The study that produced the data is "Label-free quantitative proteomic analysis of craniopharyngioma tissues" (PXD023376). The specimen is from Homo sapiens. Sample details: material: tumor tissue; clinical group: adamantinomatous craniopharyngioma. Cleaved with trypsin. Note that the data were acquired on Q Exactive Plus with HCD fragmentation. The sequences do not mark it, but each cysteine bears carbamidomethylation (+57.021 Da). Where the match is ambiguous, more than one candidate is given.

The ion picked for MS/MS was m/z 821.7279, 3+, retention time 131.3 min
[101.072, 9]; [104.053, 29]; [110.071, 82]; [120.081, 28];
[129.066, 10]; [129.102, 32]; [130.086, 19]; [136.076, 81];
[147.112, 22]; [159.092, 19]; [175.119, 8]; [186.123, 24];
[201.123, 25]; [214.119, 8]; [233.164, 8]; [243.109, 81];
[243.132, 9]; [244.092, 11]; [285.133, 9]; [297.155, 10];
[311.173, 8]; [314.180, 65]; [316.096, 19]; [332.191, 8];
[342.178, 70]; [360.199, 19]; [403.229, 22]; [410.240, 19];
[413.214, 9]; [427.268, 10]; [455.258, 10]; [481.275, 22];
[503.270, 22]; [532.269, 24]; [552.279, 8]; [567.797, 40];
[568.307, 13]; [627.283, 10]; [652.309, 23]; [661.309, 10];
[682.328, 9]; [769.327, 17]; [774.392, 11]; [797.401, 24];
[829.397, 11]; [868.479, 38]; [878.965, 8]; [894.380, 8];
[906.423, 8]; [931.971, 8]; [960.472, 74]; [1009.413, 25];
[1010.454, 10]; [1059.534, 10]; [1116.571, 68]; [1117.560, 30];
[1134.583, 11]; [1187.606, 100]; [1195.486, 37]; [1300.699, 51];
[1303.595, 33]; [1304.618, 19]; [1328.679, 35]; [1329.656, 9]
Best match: HFAGDVLGYVTPWNSHGYDVTK, probability 90%
Theoretical neutral mass: 2462.1655 Da | Precursor mass error: -1.5 ppm | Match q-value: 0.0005 | Protein match: Chitinase domain-containing protein 1 (CHID1, Q9BWS9) | Position in protein: 76-97 | Order not shown by the fragments: H1-F2, A3-V6, L7-G8, P12-N14, S15-H16, G17-T21
Annotation:
| m/z | ion |
|---|---|
| 147.112 | y1 |
| 682.328 | y6 |
| 906.423 | y8 |
| 1303.595 | y11 |
| 652.309 | y11 2+ |
| 285.133 | b2 |
| 627.283 | b6 |
| 797.401 | b8 |
| 960.472 | b9 |
| 1059.534 | b10 |
| 129.102 | y1-H2O |
| 130.086 | y1-NH3 |
| 244.092 | int. AGD |
| 110.071 | H immonium |
| 120.081 | F immonium |
| 136.076 | Y immonium |
| 159.092 | W immonium |